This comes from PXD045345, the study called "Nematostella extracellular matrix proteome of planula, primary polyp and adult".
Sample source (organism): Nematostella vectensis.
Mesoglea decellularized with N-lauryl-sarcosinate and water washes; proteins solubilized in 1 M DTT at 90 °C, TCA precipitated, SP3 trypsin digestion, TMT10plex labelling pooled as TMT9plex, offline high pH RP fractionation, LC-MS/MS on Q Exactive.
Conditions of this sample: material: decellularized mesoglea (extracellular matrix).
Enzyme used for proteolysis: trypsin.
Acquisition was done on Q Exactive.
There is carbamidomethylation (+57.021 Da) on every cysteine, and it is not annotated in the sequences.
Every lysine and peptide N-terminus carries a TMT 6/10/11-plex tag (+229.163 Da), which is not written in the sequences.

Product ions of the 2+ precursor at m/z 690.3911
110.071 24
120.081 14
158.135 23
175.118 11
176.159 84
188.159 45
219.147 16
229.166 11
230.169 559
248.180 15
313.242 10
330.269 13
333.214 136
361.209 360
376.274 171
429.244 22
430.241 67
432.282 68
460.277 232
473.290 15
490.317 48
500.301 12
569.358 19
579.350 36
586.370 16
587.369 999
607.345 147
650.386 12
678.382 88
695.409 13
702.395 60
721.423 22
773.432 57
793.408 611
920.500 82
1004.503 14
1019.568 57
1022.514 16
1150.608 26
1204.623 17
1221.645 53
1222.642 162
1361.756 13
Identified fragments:
* 376.27 = y1 +K
* 490.32 = y2 +N
* 587.37 = y3 +P
* 702.40 = y4 +D
* 773.43 = y5 +A
* 920.50 = y6 +F
* 1019.57 = y7 +V
* 361.21 = b1 +M
* 460.28 = b2 +V
* 607.35 = b3 +F
* 678.38 = b4 +A
* 793.41 = b5 +D
* 1004.50 = b7 +PN
* 473.29 = y2-17
* 569.36 = y3-18
* 333.21 = a1
* 432.28 = a2
* 579.35 = a3
* 650.39 = a4
* 120.08 = immonium F
* 230.17 = intact tag
Peptide: MVFADPNK, probability 99%
Chemical formula: C57[13C]8H104N12[15N]2O16S
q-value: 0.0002
Neutral mass: 1378.768 Da